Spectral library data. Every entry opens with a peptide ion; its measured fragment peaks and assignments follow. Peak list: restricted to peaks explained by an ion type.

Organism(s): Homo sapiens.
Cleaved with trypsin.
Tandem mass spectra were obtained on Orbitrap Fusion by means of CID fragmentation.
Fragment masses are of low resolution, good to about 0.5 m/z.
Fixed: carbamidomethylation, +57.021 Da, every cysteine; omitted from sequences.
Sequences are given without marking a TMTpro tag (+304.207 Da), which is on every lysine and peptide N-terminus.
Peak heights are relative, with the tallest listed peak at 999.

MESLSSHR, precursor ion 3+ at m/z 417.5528
175.16 = 65 y1
243.68 = 154 y4^2+
300.25 = 130 y5^2+
312.13 = 100 y2
343.85 = 248 y6^2+
374.28 = 121 b4-H2O^2+
383.27 = 42 b4^2+
399.26 = 363 y3
400.25 = 116 y3 M+1
408.43 = 204 y7^2+
411.65 = 759 p-H2O^3+
436.27 = 126 b1
486.31 = 999 y4
487.27 = 190 y4 M+1
538.84 = 44 b7^2+
565.31 = 265 b2
566.33 = 56 b2 M+1
599.34 = 71 y5
634.40 = 280 b3-H2O
635.34 = 63 b3-H2O M+1
652.37 = 455 b3
653.35 = 103 b3 M+1
686.38 = 50 y6
765.45 = 89 b4
Confidence: 99%

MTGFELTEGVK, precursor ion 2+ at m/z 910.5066
436.23 = 344 b1
451.27 = 939 y1
537.34 = 135 b2
594.30 = 131 b3
607.39 = 793 y3
713.48 = 123 a4
736.47 = 245 y4
741.44 = 338 b4
837.53 = 512 y5
870.42 = 618 b5
871.35 = 239 b5 M+1
901.64 = 802 p-H2O^2+
950.61 = 455 y6
951.51 = 133 y6 M+1
983.50 = 581 b6
984.41 = 181 b6 M+1
1079.62 = 302 y7
1084.59 = 254 b7
1195.59 = 243 b8-H2O
1213.65 = 694 b8
1214.64 = 210 b8 M+1
1270.61 = 347 b9
1283.72 = 342 y9
1284.87 = 156 y9 M+1
1369.68 = 999 b10
1370.68 = 263 b10 M+1
1384.80 = 538 y10
1385.81 = 188 y10 M+1
Confidence: 99%